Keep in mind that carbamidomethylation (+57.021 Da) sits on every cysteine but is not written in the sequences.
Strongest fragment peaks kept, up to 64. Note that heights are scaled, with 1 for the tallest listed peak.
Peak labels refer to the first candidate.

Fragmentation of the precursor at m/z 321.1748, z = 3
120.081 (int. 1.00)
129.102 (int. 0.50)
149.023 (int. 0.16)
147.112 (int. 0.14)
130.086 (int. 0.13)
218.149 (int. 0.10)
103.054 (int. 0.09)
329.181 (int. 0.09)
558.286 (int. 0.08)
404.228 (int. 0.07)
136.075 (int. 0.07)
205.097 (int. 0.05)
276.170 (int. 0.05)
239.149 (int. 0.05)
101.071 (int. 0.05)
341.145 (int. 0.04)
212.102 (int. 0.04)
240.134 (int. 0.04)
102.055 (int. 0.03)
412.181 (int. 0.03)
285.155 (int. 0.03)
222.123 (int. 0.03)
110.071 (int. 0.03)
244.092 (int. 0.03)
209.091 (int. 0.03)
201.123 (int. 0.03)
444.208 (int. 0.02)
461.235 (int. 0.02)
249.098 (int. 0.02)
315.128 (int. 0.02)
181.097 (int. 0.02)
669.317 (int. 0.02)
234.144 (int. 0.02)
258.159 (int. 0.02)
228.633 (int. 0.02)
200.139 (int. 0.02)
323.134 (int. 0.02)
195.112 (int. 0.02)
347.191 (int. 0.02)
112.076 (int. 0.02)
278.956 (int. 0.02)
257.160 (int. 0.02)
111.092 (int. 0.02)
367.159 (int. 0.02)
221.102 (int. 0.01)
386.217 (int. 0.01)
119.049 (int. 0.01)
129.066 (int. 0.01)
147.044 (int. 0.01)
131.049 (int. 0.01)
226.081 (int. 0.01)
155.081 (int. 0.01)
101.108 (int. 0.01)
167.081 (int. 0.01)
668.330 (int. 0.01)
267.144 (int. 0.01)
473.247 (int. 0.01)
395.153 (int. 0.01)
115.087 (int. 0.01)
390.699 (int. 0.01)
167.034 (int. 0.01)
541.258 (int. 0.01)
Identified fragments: Imm-Q (101.07), Imm-K (101.11), Imm-E (102.06), Imm-F (120.08), y1-H2O (129.10), y1-NH3 (130.09), y1 (147.11), y2-H2O (200.14), y2-NH3 (201.12), internal PN (212.10), y2 (218.15), internal NE-H2O (226.08), internal NE (244.09), internal KQ (257.16), b2-H2O (258.16), b2 (276.17), internal NEA (315.13), internal PNE-H2O (323.13), y3-H2O (329.18), internal PNE (341.15), y3 (347.19), b3-H2O (386.22), b3 (404.23), internal PNEA (412.18), y4-NH3 (444.21), y4 (461.24), y5-NH3 (541.26), y5 (558.29), y6-H2O (668.33), y6-NH3 (669.32)
Shortlist:
- FKQPNEAK - confident
Chemical formula: C43H68N12O13; Calculated mass: 960.5029 Da; Error: -0.3 ppm; Explained intensity: 75%; Cleavages seen: 6 of 7; Protein's organism: Rattus norvegicus; Observed mass: 960.503 Da; Cleavage: one end was not made by the enzyme; Residues the ladder does not order: F1-K2

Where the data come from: The sample originates from Rattus norvegicus. Scent marks, urine or clitoral gland extracts diluted in 25 mM ammonium bicarbonate, in-solution trypsin digestion; nanoLC C18 (50 cm) 3-40% acetonitrile gradient, Q Exactive or Q Exactive HF, DDA top-10 HCD, label-free quantification. Sample conditions: method: nanoLC-MS/MS, data-dependent acquisition, label-free. Proteins were cut into peptides with trypsin.